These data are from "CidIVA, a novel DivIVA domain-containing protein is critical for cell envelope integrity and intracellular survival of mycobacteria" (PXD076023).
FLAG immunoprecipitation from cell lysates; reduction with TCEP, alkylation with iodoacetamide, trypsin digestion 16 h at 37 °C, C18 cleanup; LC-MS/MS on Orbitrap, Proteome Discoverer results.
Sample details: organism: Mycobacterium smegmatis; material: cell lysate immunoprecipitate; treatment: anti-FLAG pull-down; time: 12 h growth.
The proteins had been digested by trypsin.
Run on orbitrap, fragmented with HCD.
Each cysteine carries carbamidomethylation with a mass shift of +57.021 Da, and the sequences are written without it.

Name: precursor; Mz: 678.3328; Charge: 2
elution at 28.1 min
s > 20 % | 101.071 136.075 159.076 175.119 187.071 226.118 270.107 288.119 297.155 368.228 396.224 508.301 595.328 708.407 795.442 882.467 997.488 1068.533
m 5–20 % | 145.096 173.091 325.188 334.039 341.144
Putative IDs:
1) DATADSSLSPVHR 0.99
Mods: none; Molecular formula: C55H90N18O22; Calculated mass: 1354.6477 Da; Mass error: +2.5 ppm; Neutral mass: 1354.651 Da
Annotation: 145.10: internal AT-CO, 159.08: a_2, 173.09: internal AT, 175.12: y_1, 187.07: b_2, 270.11: b_3-H2O, 288.12: b_3, 341.14: b_4-H2O, 508.30: y_4, 595.33: y_5, 708.41: y_6, 795.44: y_7, 882.47: y_8, 997.49: y_9, 1068.53: y_10